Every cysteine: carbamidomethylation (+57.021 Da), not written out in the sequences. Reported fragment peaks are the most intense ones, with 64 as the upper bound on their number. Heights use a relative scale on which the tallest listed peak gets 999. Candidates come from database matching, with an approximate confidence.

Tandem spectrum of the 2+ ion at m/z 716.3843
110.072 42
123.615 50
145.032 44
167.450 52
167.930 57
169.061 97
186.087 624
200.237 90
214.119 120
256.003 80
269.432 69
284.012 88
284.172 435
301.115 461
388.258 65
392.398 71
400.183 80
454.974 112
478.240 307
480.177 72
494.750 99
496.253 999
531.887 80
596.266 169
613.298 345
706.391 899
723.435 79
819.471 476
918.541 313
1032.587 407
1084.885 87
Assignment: NADVNVLPIPDHK [0.99]
Formula: C63H102N18O20 | Precursor mass error: +1.6 ppm | Share of listed intensity explained: 83% | Cleavages seen: 8 of 12 | Protein match: N(6)-adenine-specific methyltransferase METTL4 (METTL4, Q8N3J2) | Taxon: Homo sapiens | Measured neutral mass: 1430.754 Da | Residues the ladder does not order: N1-A2, P8-I9, P10-D11, H12-K13
What each peak is:
| m/z | ion |
|---|---|
| 284.172 | y2 |
| 496.253 | y4 |
| 706.391 | y6 |
| 819.471 | y7 |
| 918.541 | y8 |
| 1032.587 | y9 |
| 186.087 | b2 |
| 301.115 | b3 |
| 400.183 | b4 |
| 613.298 | b6 |
| 478.240 | y4-H2O |
| 169.061 | b2-NH3 |
| 596.266 | b6-NH3 |
| 214.119 | VN internal |
| 110.072 | imm(H) |

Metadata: Sampled organism(s): Homo sapiens. The proteins had been digested by trypsin. Fragmentation technique: HCD.